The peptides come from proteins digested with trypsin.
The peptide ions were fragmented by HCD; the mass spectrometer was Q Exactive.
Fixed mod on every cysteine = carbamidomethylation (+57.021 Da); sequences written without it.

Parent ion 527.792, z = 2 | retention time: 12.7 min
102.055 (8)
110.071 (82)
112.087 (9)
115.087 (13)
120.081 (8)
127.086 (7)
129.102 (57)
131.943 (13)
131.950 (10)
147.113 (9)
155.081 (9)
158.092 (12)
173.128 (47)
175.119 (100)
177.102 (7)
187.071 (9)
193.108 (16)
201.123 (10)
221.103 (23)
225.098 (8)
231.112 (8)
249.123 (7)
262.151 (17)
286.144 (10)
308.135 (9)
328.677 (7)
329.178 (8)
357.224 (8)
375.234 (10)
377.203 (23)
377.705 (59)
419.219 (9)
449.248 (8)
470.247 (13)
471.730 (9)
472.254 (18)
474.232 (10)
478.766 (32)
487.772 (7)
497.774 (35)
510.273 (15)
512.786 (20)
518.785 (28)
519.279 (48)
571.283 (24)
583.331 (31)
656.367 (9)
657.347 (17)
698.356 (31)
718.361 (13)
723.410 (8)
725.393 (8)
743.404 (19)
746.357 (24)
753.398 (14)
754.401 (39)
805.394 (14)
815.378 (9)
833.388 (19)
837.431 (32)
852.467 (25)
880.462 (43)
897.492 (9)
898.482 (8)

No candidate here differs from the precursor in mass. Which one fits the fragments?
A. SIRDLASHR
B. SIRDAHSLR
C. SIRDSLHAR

Option A. Matched fragment ions of the b and y series: 10 for A, 8 for B and 7 for C.

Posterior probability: 99%
Ions assigned: {"Imm-H": 110.07, "Imm-R-NH3": 112.09, "y1-NH3": 158.09, "a2": 173.13, "y1": 175.12, "b2": 201.12, "int SH": 225.10, "b3": 357.22, "y7-NH3 2+": 419.22, "y4": 470.25, "b4": 472.25, "precursor-H2O 2+": 518.79, "precursor-NH3 2+": 519.28, "y5": 583.33, "b6": 656.37, "y6": 698.36, "b7-H2O": 725.39, "b7": 743.40, "y7-NH3": 837.43, "a8": 852.47, "b8": 880.46}